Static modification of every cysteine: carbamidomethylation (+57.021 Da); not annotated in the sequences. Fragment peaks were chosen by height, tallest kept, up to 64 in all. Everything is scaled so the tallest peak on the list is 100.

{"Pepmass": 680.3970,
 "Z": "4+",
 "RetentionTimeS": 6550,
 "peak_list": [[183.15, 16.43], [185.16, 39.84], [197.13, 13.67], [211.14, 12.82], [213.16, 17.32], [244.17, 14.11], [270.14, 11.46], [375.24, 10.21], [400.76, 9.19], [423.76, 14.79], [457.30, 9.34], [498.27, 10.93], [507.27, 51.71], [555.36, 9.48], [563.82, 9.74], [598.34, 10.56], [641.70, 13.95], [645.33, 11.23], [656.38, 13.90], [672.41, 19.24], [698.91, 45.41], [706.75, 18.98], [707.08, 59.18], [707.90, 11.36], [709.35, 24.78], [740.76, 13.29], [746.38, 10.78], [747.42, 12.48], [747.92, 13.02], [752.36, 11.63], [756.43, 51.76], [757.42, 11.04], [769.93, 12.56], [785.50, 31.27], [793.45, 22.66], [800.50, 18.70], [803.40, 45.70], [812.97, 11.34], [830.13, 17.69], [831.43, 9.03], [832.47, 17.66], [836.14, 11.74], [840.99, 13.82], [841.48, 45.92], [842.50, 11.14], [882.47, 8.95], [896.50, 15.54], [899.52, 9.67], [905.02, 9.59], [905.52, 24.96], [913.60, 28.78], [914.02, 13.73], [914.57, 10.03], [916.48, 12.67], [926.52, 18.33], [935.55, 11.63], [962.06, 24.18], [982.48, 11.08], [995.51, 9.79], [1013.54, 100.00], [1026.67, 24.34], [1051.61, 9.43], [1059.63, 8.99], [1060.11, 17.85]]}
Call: LVQGTTPVLQGLN[+0.9840]GAVFRPEVPLRR
Confidence: strong, 90%
Modified residues: deamidation on N13; Explained intensity: 38%; Protein match: D-3-phosphoglycerate dehydrogenase (PHGDH, O43175)
Fragment assignments: y12++ (698.91), y13++ (756.43), y14++ (812.97), y15++ (841.48), y16++ (905.52), y17++ (962.06), y17+++ (641.70), y19++ (1060.11), y19+++ (707.08), y20+++ (740.76), y22+++ (793.45), y23+++ (836.14), b2 (213.16), y13-H2O++ (747.42), y13-NH3++ (747.92), y15-H2O++ (832.47), y16-H2O++ (896.50), y19-NH3++ (1051.61), a2 (185.16)

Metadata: The sample analysed here came from Homo sapiens. Sample conditions: run type: fraction series; material: cell lysate tryptic digest; method: 2D SCX-RP UHPLC-MS/MS, long gradients; fraction: SCX 500 mM salt step. Which fragmentation method? HCD.